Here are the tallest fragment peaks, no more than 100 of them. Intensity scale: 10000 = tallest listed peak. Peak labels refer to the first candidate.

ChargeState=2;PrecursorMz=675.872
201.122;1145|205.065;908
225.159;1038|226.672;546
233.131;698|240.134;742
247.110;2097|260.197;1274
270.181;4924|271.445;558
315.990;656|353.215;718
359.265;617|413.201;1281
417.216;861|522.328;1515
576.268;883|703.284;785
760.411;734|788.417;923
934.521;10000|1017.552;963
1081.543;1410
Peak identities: 934.521 (y(8)); 270.181 (b(3)); 247.110 (int. VM(ox)); 522.328 (y(4)); 413.201 (int. PSLD); 260.197 (y(2)); 201.122 (int. SL); 576.268 (int. PSLDY); 417.216 (b(4)); 353.215 (b(4)-CH4SO); 359.265 (y(3))
Peptide call: GLVM(ox)PSLDYVLK [0.90]
Modified residues: oxidation on M4
Formula: C62H103N13O18S
Theoretical neutral mass: 1349.7265 Da
Explained intensity: 72%
Cleavages seen: 5 of 11
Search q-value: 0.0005

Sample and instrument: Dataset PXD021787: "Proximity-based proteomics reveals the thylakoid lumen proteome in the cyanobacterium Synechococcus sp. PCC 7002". Species in the dataset: Synechococcus sp. and Picosynechococcus sp. PCC 7002. The sample: strain: PCC 7002; material: cells; medium: A+ medium, 37 °C, continuous light; treatment: biotin-phenol 2.5 mM 30 min then H2O2 10 mM 1 min (APEX2 labelling); extract: streptavidin enrichment of biotinylated proteins, on-bead trypsin digest. Enzymatic digestion was performed using trypsin. MS used: Q Exactive HF-X. These are deconvoluted peaks, so an ion of higher charge, the precursor included, can appear at its 1+ m/z.